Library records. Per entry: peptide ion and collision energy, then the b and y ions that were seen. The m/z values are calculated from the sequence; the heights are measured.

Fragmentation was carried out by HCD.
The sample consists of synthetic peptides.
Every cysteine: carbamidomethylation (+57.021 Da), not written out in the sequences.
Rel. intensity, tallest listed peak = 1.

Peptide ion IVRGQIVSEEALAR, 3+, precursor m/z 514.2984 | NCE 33
175.119=0.140 (y1)
213.160=0.020 (b2)
246.156=0.120 (y2)
277.674=0.080 (b5++)
334.216=0.040 (b6++)
359.240=0.120 (y3)
369.261=0.020 (b3)
426.282=0.010 (b4)
427.266=0.040 (b8++)
430.277=0.330 (y4)
554.341=0.560 (b5)
559.320=0.400 (y5)
664.868=0.040 (y12++)
667.425=0.720 (b6)
688.362=0.220 (y6)
714.402=0.030 (y13++)
766.493=0.160 (b7)
775.394=1.000 (y7)
853.525=0.050 (b8)
874.463=0.100 (y8)
982.568=0.040 (b9)

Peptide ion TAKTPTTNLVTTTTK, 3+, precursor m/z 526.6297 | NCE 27
147.113=0.020 (y1)
173.092=0.120 (b2)
248.160=0.050 (y2)
276.155=0.020 (y5++)
300.671=0.030 (b6++)
301.187=0.030 (b3)
325.690=0.040 (y6++)
349.208=0.060 (y3)
351.195=0.020 (b7++)
382.232=0.020 (y7++)
402.235=0.060 (b4)
408.217=0.160 (b8++)
439.253=0.010 (y8++)
450.256=0.120 (y4)
464.759=0.170 (b9++)
499.287=0.010 (b5)
514.293=0.010 (b10++)
551.304=1.000 (y5)
588.827=0.040 (y11++)
600.335=0.080 (b6)
639.351=0.030 (y12++)
650.372=0.880 (y6)
701.383=0.080 (b7)
703.398=0.130 (y13++)
738.917=0.030 (y14++)
763.456=0.220 (y7)
815.426=0.320 (b8)
877.499=0.130 (y8)
928.510=0.130 (b9)
978.547=0.030 (y9)
1176.647=0.020 (y11)

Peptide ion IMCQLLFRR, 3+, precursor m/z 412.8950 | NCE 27
175.119=0.040 (y1)
245.132=0.020 (b2)
416.761=0.040 (y6++)
496.777=0.800 (y7++)
562.297=1.000 (y8++)

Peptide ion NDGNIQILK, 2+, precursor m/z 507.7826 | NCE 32
147.113=1.000 (y1)
230.077=0.430 (b2)
260.197=0.520 (y2)
287.099=0.130 (b3)
373.281=0.280 (y3)
501.340=0.380 (y4)
614.424=0.320 (y5)
728.466=0.150 (y6)
785.488=0.750 (y7)
900.515=0.300 (y8)

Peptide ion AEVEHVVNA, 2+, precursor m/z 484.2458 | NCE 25
201.087=0.820 (b2)
204.098=0.670 (y2)
300.155=0.080 (b3)
303.166=0.050 (y3)
333.166=0.070 (b6++)
382.701=0.070 (b7++)
384.206=0.030 (y7++)
439.722=0.230 (b8++)
448.727=0.020 (y8++)
539.294=0.050 (y5)
566.257=0.140 (b5)
665.325=0.540 (b6)
668.336=0.150 (y6)
764.394=1.000 (b7)
767.405=0.630 (y7)
878.437=0.240 (b8)
896.447=0.050 (y8)

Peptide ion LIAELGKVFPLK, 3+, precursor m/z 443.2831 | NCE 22
147.113=0.010 (y1)
227.175=0.080 (b2)
357.250=0.020 (y3)
451.297=0.040 (y8++)
515.818=0.030 (y9++)
551.337=1.000 (y10++)
607.879=0.240 (y11++)
788.503=0.020 (y7)

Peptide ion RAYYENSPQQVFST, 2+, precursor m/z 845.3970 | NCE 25
120.066=0.030 (y1)
207.098=0.150 (y2)
354.166=0.310 (y3)
391.209=0.080 (b3)
453.234=0.100 (y4)
554.272=0.100 (b4)
555.254=0.210 (b9++)
581.293=0.050 (y5)
619.283=0.890 (b10++)
668.818=1.000 (b11++)
683.315=0.090 (b5)
742.352=0.330 (b12++)
785.868=0.190 (b13++)
797.358=0.170 (b6)
806.404=0.150 (y7)
884.390=0.510 (b7)
893.436=0.030 (y8)
1109.501=0.240 (b9)
1237.560=0.390 (b10)
1336.628=0.580 (b11)
1483.696=0.080 (b12)

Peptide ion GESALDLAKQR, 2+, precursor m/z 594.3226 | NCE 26
175.119=0.080 (y1)
187.071=0.150 (b2)
274.103=0.110 (b3)
303.178=0.130 (y2)
308.200=0.010 (y5++)
345.140=0.170 (b4)
365.714=0.060 (y6++)
422.256=0.170 (y7++)
431.272=0.170 (y3)
457.775=0.220 (y8++)
458.225=0.110 (b5)
501.291=1.000 (y9++)
502.310=0.280 (y4)
565.812=0.050 (y10++)
573.251=0.120 (b6)
615.394=0.390 (y5)
686.336=0.070 (b7)
730.421=0.700 (y6)
757.373=0.050 (b8)
843.505=0.410 (y7)
885.468=0.020 (b9)
914.542=0.120 (y8)
1001.574=0.240 (y9)
1013.526=0.050 (b10)

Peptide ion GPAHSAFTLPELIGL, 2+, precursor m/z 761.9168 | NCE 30
132.102=0.070 (y1)
189.123=0.120 (y2)
226.119=0.020 (b3)
302.207=0.170 (y3)
363.178=0.050 (b4)
415.292=0.040 (y4)
441.727=0.090 (b9++)
450.210=0.040 (b5)
490.253=0.130 (b10++)
521.247=0.060 (b6)
554.775=0.550 (b11++)
611.317=0.240 (b12++)
641.387=0.220 (y6)
667.859=0.020 (b13++)
668.315=0.110 (b7)
696.370=0.020 (b14++)
733.406=0.010 (y14++)
754.471=0.020 (y7)
769.363=0.140 (b8)
882.447=1.000 (b9)
979.500=0.010 (b10)
1108.542=0.510 (b11)
1221.626=0.430 (b12)
1334.710=0.020 (b13)
1391.732=0.020 (b14)